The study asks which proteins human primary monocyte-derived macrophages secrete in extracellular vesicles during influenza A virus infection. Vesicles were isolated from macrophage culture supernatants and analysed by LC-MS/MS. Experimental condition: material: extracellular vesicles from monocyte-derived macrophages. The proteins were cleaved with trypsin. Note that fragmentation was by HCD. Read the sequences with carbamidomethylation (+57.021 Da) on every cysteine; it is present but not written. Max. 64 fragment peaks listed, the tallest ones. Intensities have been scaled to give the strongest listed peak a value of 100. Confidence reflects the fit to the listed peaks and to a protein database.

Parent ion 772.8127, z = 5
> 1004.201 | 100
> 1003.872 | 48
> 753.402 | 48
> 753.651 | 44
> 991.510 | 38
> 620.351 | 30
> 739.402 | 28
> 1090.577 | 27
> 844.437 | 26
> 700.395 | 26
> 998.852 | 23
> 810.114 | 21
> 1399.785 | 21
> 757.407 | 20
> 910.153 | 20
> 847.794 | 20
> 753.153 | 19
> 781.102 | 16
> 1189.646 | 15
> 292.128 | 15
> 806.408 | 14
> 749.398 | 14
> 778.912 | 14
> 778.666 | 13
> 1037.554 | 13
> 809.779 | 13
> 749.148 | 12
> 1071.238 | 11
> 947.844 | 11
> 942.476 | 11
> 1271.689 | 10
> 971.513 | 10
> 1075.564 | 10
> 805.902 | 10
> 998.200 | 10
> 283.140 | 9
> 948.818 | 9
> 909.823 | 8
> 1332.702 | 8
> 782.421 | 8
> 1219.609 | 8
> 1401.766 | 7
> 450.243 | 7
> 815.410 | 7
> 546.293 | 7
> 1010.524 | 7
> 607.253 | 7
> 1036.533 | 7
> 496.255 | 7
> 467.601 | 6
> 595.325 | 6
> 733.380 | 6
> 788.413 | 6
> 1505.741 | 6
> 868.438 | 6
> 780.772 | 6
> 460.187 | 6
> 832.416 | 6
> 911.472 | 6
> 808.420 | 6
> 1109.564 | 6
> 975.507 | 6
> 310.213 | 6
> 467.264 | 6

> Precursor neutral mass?
In daltons, 3859.027, from (m/z − 1.00728) × 5.

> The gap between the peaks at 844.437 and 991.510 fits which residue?
Gap: 147.073 | Match: phenylalanine (F) | Residue mass: 147.068

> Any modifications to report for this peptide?
No reportable modification.

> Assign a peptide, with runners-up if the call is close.
- LLFGSMTTPANWNSPLRPGEKYPLVVFSHGLGAFR (prob. 90%)

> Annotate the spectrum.
int(PAN) at 283.14, int(FGS) at 292.13, int(PLV) at 310.21, y4 at 450.24, y13³⁺ at 467.26, y13³⁺ M+1 at 467.60, y9²⁺ at 496.26, y5-NH3 at 546.29, y11²⁺ at 595.33, y6 at 620.35, y13²⁺ at 700.40, y7 at 757.41, y21³⁺ at 780.77, y21³⁺ M+1 at 781.10, y22³⁺ at 809.78, y22³⁺ M+1 at 810.11, y8 at 844.44, y23³⁺ at 847.79, y24³⁺ at 909.82, y24³⁺ M+1 at 910.15, y25³⁺ at 947.84, y26³⁺ at 971.51, y9 at 991.51, y27³⁺ at 1003.87, y27³⁺ M+1 at 1004.20, y28³⁺ at 1037.55, y29³⁺ at 1071.24, y10 at 1090.58, y11 at 1189.65, y13 at 1399.79

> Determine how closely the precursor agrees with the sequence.
Against the calculated m/z of 772.8079, the error is +6.2 ppm.

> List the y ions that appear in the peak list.
y4, y6, y7, y8, y9, y10, y11, y13, y21, y22, y23, y24, y25, y26, y27, y28 and y29.